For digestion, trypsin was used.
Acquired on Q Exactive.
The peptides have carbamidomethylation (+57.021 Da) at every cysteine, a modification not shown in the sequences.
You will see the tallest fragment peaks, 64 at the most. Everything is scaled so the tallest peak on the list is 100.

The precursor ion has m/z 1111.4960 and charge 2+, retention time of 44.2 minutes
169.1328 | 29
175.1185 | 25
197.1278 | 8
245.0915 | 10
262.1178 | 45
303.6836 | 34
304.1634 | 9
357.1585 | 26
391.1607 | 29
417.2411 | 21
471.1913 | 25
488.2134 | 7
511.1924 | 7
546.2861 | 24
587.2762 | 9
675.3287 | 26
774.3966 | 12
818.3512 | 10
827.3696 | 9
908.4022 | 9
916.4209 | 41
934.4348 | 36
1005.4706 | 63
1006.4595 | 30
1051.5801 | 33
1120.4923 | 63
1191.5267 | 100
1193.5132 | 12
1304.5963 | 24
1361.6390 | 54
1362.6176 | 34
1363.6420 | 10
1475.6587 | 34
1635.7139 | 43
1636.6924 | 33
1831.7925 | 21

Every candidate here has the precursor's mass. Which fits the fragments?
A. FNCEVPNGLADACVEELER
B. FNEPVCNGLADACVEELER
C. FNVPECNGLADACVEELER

B: FNEPVCNGLADACVEELER.

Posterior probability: 0.99
Peak labels:
internal PV-CO: 169.1328
y1: 175.1185
internal PV: 197.1278
b2-NH3: 245.0915
b2: 262.1178
y2: 304.1634
internal PVC: 357.1585
b3: 391.1607
y3: 417.2411
b4-NH3: 471.1913
b4: 488.2134
y4: 546.2861
b5: 587.2762
y5: 675.3287
y6: 774.3966
y14 2+: 818.3512
y16 2+: 916.4209
y7: 934.4348
y8: 1005.4706
y9: 1120.4923
y10: 1191.5267
y11: 1304.5963
y12: 1361.6390
y13: 1475.6587
y14: 1635.7139